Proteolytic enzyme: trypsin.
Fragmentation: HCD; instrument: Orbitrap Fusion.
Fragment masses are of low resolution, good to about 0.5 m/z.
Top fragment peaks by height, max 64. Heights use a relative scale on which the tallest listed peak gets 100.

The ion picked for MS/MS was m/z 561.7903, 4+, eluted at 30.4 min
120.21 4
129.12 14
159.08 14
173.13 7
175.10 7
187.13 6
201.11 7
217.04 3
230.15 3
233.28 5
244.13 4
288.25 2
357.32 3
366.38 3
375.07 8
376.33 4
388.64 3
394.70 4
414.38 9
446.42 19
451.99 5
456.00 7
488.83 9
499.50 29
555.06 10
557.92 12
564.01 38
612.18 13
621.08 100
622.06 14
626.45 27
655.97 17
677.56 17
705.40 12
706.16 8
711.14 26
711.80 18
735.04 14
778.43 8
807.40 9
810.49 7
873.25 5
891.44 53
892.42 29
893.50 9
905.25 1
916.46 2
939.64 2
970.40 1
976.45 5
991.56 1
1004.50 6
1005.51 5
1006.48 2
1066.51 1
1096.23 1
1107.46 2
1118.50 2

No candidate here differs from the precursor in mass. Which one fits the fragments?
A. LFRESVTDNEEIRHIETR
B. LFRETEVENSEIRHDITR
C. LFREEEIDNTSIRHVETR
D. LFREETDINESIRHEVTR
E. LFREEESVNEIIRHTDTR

The answer is D, LFREETDINESIRHEVTR. Matched b and y ions: 6 for A, 12 for B, 6 for C, 18 for D and 7 for E.

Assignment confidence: secure, 99%
Peak assignments: 120.21 [imm. F], 175.10 [y1], 233.28 [a2], 357.32 [y3-H2O], 375.07 [y3], 376.33 [y9+++], 388.64 [b6++], 414.38 [y10+++], 446.42 [b7++], 456.00 [y7++], 499.50 [y8++], 555.06 [y9-H2O++], 564.01 [y9++], 621.08 [y10++], 677.56 [y11++], 711.14 [y17+++], 735.04 [y12++], 891.44 [b7], 892.42 [b7 isotope], 1004.50 [b8], 1005.51 [b8 isotope], 1118.50 [b9]